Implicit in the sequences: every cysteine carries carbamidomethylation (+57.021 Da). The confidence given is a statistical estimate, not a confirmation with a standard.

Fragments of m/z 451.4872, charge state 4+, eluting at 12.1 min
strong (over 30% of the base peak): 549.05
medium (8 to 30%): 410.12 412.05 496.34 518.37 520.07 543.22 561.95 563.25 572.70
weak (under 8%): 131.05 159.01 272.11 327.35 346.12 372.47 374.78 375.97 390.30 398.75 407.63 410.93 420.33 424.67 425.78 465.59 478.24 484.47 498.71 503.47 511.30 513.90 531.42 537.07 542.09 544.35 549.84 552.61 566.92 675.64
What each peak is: y2 +PR 272.11 | y5 +PGH 563.25 | y7++ +KK 410.12 | y9++ +SE 518.37 | y10++ +S 561.95 | y13+++ +HNL 496.34 | y14+++ +A 520.07 | y15+++ +S 549.05 | y16+++ +A 572.70 | b2 +SA 159.01 | a2 131.05
Sequences that fit:
1) SASAHNLSSEKKPGHPR - 0.99
Modified residues: none; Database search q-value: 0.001; Observed mass: 1801.920 Da; Residues whose order the peaks leave open: H5-L7, S9-E10, P13-H15, P16-R17

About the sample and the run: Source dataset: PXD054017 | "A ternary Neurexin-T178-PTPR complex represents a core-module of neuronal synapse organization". Species in the dataset: Mus musculus and Rattus norvegicus. Sample details: material: brain membrane fraction; treatment: affinity purification with anti-GBRG2; method: Orbitrap Elite, CID top10. The digest was prepared with trypsin. Low-resolution MS/MS; allow 0.5 m/z on fragment masses.